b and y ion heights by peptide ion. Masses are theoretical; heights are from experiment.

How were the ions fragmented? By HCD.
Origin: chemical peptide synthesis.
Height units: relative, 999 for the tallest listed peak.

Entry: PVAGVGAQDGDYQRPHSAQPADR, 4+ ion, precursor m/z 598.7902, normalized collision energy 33
175.119 378 y1
197.128 617 b2
229.622 46 y4 2+
268.166 231 b3
325.187 231 b4
361.183 35 y3
424.255 157 b5
441.215 79 y8 2+
458.236 508 y4
475.904 56 y12 3+
481.277 256 b6
489.741 52 y9 2+
514.247 51 y13 3+
533.254 135 y14 3+
550.266 56 b16 3+
552.314 111 b7
567.792 149 y10 2+
571.596 117 y15 3+
579.276 41 b17 3+
586.294 119 y5
602.955 45 b18 3+
614.282 96 y16 3+
631.821 139 y11 2+
637.961 98 y17 3+
656.968 330 y18 3+
689.991 95 y19 3+
708.998 135 y20 3+
713.353 558 y12 2+
732.677 205 y21 3+
744.363 157 y7
770.866 276 y13 2+
799.377 871 y14 2+
856.890 999 y15 2+
881.422 46 y8
920.920 334 y16 2+
956.438 149 y17 2+
967.448 69 b11
978.475 98 y9
984.949 481 y18 2+

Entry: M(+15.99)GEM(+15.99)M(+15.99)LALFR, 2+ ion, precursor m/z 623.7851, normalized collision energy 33
175.119 665 y1
205.064 367 b2
322.187 496 y2
334.107 378 b3
435.271 707 y3
457.235 134 y7 2+
481.142 117 b4
506.309 999 y4
550.267 39 y9 2+
619.393 667 y5
766.428 294 y6
913.463 262 y7
1099.527 56 y9

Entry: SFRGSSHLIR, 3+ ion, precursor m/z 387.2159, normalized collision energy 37
175.119 826 y1
235.108 69 b2
269.677 180 y4 2+
288.203 523 y2
313.193 23 y5 2+
391.209 110 b3
401.287 999 y3
448.230 19 b4
535.262 93 b5
538.346 151 y4
622.294 247 b6
759.353 68 b7
769.432 27 y7

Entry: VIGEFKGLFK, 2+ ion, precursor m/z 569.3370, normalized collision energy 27
147.113 56 y1
213.160 204 b2
270.181 34 b3
294.181 38 y2
370.229 9 y6 2+
399.224 22 b4
463.261 327 y8 2+
464.287 42 y4
519.803 328 y9 2+
546.292 7 b5
592.382 33 y5
731.409 9 b7
739.450 91 y6
844.493 35 b8
868.493 40 y7
925.514 999 y8
991.561 45 b9
1038.598 63 y9

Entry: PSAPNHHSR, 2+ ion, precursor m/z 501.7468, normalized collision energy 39
175.119 216 y1
185.092 322 b2
256.129 123 b3
262.151 178 y2
268.638 85 y4 2+
325.660 130 y5 2+
374.186 505 y6 2+
399.210 295 y3
409.704 186 y7 2+
453.220 82 y8 2+
536.269 253 y4
650.312 217 y5
747.365 999 y6
818.402 247 y7
905.434 616 y8

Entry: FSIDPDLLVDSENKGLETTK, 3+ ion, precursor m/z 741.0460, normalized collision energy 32
147.113 127 y1
235.108 451 b2
248.160 97 y2
348.192 23 b3
349.208 113 y3
463.219 152 b4
478.251 80 y4
553.788 44 y10 2+
611.302 68 y11 2+
648.356 142 y6
660.836 150 y12 2+
717.378 163 y13 2+
773.920 169 y14 2+
776.451 52 y7
788.383 35 b7
831.433 128 y15 2+
879.960 999 y16 2+
890.494 99 y8
937.473 330 y17 2+
994.015 124 y18 2+
1019.537 34 y9
1037.531 114 y19 2+
1106.569 162 y10
1221.596 342 y11
1320.664 334 y12
1433.748 165 y13

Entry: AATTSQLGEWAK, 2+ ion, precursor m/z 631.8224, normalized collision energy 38
143.081 773 b2
147.113 751 y1
218.150 534 y2
244.129 291 b3
404.229 825 y3
533.272 243 y4
590.293 999 y5
673.352 91 b7
703.377 866 y6
831.436 274 y7
918.468 893 y8
1019.516 302 y9
1120.563 136 y10

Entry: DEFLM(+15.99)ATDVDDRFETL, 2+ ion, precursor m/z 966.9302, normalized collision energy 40
132.102 40 y1
233.150 43 y2
245.077 999 b2
392.145 356 b3
505.229 46 b4
665.362 240 y5
780.389 376 y6
895.416 93 y7
994.484 183 y8
1109.511 133 y9
1210.559 137 y10
1281.596 197 y11
1428.631 24 y12

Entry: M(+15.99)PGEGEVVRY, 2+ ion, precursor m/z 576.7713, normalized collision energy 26
182.081 101 y1
245.095 528 b2
302.117 76 b3
338.182 233 y2
431.159 300 b4
437.251 297 y3
454.727 28 y8 2+
486.234 248 b9 2+
488.181 37 b5
503.254 630 y9 2+
536.319 406 y4
617.224 63 b6
665.362 230 y5
716.292 51 b7
722.383 841 y6
815.360 50 b8
851.426 317 y7
908.447 999 y8
1005.500 320 y9